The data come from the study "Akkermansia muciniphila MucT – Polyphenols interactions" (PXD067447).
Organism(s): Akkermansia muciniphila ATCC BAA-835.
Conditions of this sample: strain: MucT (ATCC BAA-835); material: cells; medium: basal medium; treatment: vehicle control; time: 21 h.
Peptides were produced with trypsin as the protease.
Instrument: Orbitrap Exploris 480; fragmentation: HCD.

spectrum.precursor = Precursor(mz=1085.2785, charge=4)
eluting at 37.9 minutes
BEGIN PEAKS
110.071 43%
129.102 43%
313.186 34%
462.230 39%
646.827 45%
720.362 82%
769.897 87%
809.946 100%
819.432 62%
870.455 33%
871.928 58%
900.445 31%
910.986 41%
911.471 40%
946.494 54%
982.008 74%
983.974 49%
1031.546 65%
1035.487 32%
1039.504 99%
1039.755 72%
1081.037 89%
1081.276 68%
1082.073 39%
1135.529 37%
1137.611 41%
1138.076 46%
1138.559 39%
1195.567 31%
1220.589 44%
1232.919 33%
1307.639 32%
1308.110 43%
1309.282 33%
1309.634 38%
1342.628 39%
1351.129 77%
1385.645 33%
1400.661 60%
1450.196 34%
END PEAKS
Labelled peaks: {"110.071": "H immonium", "313.186": "b3", "462.230": "y4", "646.827": "b12^2", "720.362": "b13^2", "769.897": "b14^2", "819.432": "b15^2", "870.455": "b8", "871.928": "y15^2", "983.974": "y17^2", "1135.529": "y20^2", "1138.559": "b11-NH3", "1220.589": "y22^2", "1232.919": "y33^3", "1342.628": "y36^3", "1351.129": "y24^2", "1400.661": "y25^2", "1450.196": "y26^2"}
Best hit: SPKTEVIDGVEHFVVSC(+71.04)GITSDSHPFFTGKNQFVDTEGR (tentative, 40%); or another sequence or form (tentative, 60%)